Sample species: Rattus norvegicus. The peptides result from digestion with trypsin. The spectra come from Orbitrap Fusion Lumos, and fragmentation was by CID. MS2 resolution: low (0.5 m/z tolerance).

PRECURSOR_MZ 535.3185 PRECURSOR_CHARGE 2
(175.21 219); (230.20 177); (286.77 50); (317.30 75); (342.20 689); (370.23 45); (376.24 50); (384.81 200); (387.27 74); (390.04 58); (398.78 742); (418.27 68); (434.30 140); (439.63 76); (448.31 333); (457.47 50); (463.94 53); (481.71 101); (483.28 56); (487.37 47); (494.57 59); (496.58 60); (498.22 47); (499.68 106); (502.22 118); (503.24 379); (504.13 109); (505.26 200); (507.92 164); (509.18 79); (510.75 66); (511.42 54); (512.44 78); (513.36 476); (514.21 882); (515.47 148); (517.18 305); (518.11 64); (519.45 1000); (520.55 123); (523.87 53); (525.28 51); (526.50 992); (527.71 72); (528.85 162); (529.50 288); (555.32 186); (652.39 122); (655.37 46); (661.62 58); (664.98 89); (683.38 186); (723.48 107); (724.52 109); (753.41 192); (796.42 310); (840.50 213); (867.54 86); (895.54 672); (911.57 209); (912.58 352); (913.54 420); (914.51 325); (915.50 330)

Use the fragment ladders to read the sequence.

The precursor ion at m/z 535.3185 carries charge 2+, so its neutral mass is 1068.622 Da.

y ladder, read from the C-terminal end, beginning with water plus a proton (19.018):
y1 175.21: +156.19 = R
y3 387.27: +212.06 = a gap that fits D + P, or L/I + V (order open)
y4 515.47: +128.20 = Q
y5 652.39: +136.92 = H
y6 753.41: +101.02 = T
Taking the last y ion from MH+ leaves 316.22 = S with the terminal +229.16

b series, read from the N-terminus, beginning at a proton (1.007):
b1 317.30: +316.29 = S with the terminal +229.16
b2 418.27: +100.97 = T
b3 555.32: +137.05 = H
b4 683.38: +128.06 = Q
b5 796.42: +113.04 = L/I
b6 895.54: +99.12 = V
What is left from the last b ion to MH+ less water: 156.08 = R

It matches (tmt)-STHQLVR, which is 1068.624 Da by calculation. Caveat: nothing in these steps tells L from I.

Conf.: high
Peaks accounted for:
y1: 175.21
y3: 387.27
y4: 515.47
y5: 652.39
y6: 753.41
b1: 317.30
b2: 418.27
b3: 555.32
b4: 683.38
b4^2: 342.20
b5: 796.42
b5^2: 398.78
b6: 895.54
b6^2: 448.31
y3-17: 370.23
y4-17: 498.22
a4: 655.37
a6: 867.54
prec-18^2: 526.50